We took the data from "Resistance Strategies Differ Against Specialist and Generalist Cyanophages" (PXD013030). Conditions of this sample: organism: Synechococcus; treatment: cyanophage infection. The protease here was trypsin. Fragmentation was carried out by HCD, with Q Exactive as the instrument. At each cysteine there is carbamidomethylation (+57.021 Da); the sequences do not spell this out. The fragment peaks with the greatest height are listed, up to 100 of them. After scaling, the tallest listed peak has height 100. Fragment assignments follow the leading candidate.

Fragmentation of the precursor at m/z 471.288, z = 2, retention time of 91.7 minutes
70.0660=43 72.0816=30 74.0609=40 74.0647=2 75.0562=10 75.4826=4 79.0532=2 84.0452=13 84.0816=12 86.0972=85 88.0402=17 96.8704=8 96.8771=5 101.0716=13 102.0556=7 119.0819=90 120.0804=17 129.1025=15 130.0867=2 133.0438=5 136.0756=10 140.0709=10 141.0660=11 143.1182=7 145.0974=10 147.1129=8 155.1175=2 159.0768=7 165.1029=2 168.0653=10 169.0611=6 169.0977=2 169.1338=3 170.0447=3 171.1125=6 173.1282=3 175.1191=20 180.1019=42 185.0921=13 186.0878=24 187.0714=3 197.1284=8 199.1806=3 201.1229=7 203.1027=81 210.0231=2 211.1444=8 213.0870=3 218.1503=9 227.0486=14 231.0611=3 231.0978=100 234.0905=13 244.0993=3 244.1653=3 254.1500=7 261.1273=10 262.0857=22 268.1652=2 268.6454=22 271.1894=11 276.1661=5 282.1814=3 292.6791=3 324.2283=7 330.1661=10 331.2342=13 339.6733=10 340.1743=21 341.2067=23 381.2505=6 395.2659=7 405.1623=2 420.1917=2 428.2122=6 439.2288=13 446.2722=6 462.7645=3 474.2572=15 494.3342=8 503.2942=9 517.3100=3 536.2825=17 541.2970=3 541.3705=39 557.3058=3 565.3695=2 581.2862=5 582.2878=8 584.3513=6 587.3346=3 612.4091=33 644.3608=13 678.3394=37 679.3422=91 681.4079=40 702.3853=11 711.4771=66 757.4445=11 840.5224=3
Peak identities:
70.0660,imm(P)
72.0816,imm(V)
74.0609,a1
84.0452,imm(E-18)
84.0816,imm(K-17)
86.0972,imm(L/I)
102.0556,imm(E)
129.1025,y1-18
130.0867,y1-17
147.1129,y1
201.1229,y2-17
203.1027,a2
213.0870,b2-18
218.1503,y2
231.0978,b2
268.1652,int. VAP
271.1894,y5^2
282.1814,int. API
324.2283,int. PII
330.1661,b3
331.2342,y3
381.2505,int. VAPI
395.2659,int. APII
541.3705,y5
612.4091,y6
711.4771,y7
840.5224,y8
Sequence: TEVAPIIAK [firm]
Modifications: none
Chemical formula: C43H76N10O13
Calculated monoisotopic mass: 940.5593 Da
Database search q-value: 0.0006
Measured neutral mass: 940.561 Da
Cleavage: one end was not made by the enzyme